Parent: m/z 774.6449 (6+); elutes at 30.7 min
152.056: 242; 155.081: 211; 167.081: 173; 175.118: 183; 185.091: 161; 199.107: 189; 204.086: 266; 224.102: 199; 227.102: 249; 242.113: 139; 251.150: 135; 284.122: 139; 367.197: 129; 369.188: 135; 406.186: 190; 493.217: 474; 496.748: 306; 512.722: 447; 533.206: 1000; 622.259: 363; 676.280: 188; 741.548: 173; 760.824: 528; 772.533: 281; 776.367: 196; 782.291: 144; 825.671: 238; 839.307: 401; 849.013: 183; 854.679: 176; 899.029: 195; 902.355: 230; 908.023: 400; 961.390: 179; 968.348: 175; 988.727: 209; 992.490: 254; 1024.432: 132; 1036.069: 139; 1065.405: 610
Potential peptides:
1. RPDFC[Carbamidomethyl]PFQC[Carbamidomethyl]PAHSHYELC[Carbamidomethyl]GDSC[Carbamidomethyl]PGSC[Carbamidomethyl]PSLSAPEGC[Carbamidomethyl]ESAC[Carbamidomethyl]R, probability 0.90
PTMs: carbamidomethylation on C5, carbamidomethylation on C9, carbamidomethylation on C18, carbamidomethylation on C22, carbamidomethylation on C26, carbamidomethylation on C35 and carbamidomethylation on C39; Precursor mass error: -2.7 ppm; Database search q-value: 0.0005; Neutral mass: 4641.826 Da; Order taken from the database: R1-D3, F4-C5, P6-D20, P23-C26, P27-A31, A38-C39
Assigned peaks: y1+ (175.12) | y3+ (406.19) | y4+ (493.22) | y5+ (622.26) | y6+ (782.29) | y7+ (839.31) | y8+ (968.35) | y9+ (1065.41) | y9++ (533.21) | y14++ (760.82) | y18++ (961.39) | b3+ (369.19) | b5+ (676.28) | b20+++ (825.67) | b21+++ (854.68) | b22+++ (908.02) | internal-PG (155.08) | internal-PS-H2O (167.08) | internal-PS (185.09) | internal-PE-CO (199.11) | internal-PGS-H2O (224.10) | internal-PE (227.10) | internal-PGS (242.11) | internal-PEG (284.12)

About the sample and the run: Proteins were proteolysed with trypsin. The method of fragmentation was HCD.